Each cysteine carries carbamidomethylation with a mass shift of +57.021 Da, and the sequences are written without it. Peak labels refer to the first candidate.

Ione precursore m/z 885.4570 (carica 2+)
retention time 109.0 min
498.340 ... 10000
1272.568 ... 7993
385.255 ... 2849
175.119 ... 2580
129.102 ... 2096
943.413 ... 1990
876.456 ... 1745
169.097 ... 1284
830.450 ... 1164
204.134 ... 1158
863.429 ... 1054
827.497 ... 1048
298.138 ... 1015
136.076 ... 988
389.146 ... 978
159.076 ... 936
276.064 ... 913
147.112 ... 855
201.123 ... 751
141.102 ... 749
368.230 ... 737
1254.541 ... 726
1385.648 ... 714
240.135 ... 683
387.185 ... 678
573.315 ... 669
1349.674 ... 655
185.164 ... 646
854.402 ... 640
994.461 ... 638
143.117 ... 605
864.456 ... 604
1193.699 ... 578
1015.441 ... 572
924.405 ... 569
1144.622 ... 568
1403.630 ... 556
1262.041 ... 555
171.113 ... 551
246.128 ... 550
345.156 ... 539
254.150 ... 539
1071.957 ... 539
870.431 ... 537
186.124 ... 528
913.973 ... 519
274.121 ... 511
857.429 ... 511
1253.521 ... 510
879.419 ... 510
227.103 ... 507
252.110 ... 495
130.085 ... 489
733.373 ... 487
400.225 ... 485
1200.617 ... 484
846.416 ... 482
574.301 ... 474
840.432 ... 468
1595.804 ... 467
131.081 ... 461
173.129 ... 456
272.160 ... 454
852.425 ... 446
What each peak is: no ion series assigned
Best hit: no reliable match
Precursor neutral mass: 1768.899 Da

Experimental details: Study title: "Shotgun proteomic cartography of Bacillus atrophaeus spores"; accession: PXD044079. Origin (species): Bacillus atrophaeus ATCC 9372. Digestion protease: trypsin. The spectra were recorded on Q Exactive HF.